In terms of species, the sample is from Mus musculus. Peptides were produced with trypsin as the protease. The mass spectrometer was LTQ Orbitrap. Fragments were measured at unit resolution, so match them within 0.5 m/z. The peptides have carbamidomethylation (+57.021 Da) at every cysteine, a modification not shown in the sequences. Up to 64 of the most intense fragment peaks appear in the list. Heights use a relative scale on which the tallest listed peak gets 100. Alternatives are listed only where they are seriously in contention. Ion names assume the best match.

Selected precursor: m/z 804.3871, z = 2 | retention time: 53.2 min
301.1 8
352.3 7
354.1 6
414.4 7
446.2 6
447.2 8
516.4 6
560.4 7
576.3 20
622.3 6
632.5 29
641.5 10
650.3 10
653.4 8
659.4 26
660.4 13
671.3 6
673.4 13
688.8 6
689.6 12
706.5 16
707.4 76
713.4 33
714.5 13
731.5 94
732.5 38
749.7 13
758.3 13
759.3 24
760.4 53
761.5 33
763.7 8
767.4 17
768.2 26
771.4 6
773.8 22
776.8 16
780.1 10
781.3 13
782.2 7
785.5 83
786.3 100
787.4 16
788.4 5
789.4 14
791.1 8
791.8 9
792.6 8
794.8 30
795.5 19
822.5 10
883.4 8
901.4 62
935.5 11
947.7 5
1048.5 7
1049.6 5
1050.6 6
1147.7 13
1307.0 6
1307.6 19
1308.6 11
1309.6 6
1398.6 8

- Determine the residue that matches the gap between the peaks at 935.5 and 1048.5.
  Observed difference: 113.0. Matching residue: leucine or isoleucine (L/I). Residue mass: 113.1.

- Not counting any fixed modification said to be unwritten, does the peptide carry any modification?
  Yes. Mods: a heavy SILAC label on K14.

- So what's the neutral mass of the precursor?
  Neutral mass = 2 × (m/z − 1.00728) = 1606.760 Da.

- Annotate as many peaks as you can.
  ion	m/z
y7	707.4
y7++	354.1
y8 +D	822.5
y9 +L	935.5
y10 +I	1048.5
y11 +V	1147.7
y12 +C	1307.6
b2 +HY	301.1
b4 +CV	560.4
b5 +I	673.4
b6 +L	786.3
b7 +D	901.4
b12	1398.6
b6-H2O	768.2
b7-H2O	883.4
a6	758.3
b6 iso1	787.4
y10 iso1	1049.6
y12 iso1	1308.6

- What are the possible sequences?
  HYCVILDPMGPDGK[+6.0201] - 0.99